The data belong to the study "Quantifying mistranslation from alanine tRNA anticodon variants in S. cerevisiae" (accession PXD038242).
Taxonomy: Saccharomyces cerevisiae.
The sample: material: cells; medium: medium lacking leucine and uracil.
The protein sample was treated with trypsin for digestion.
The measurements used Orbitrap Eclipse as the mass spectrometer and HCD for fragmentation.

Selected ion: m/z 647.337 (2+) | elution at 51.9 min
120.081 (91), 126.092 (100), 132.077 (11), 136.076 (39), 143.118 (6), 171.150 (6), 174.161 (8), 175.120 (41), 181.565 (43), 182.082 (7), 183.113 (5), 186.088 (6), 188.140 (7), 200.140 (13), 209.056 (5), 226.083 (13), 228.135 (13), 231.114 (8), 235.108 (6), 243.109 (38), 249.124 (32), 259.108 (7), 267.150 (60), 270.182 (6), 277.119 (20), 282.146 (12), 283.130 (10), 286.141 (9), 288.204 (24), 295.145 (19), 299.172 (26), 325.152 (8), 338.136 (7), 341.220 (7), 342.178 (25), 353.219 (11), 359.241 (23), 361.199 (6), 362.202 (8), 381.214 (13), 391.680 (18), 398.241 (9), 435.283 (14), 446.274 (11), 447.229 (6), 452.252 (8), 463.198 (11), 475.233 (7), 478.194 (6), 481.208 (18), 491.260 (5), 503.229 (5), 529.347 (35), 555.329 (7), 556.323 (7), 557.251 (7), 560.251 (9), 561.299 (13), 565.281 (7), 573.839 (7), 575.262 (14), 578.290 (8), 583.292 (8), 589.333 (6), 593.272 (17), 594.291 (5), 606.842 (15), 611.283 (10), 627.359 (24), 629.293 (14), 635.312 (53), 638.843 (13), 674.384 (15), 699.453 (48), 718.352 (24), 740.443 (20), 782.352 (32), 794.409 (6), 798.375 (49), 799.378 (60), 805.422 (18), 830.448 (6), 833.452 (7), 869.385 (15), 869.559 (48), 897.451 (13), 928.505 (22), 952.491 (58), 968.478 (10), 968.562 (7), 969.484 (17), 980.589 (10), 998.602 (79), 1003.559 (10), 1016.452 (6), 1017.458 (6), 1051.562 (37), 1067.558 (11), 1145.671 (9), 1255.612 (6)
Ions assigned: 175.12: y1 +R | 446.27: y3 +TK[Acetyl] | 561.30: y4 +D | 674.38: y5 +L | 805.42: y6 +M | 952.49: y7 +F | 1051.56: y8 +V | 243.11: b2 +NQ | 342.18: b3 +V | 226.08: b2-NH3 | 325.15: b3-NH3 | 120.08: imm. F | 126.09: imm. K(ac)-NH3 | 143.12: imm. K(ac)
Proposed sequence: NQVFMLDTK[Acetyl]R
Match confidence: confident
Mods: acetylation on K9
Chemical formula: C56H92N16O17S
Calculated mass: 1292.6547 Da
Intensity explained: 26%
Backbone bonds with an ion: 7 of 9
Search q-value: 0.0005
Organism: Saccharomyces cerevisiae
Measured neutral mass: 1292.659 Da
Order taken from the database: N1-Q2, T8-K9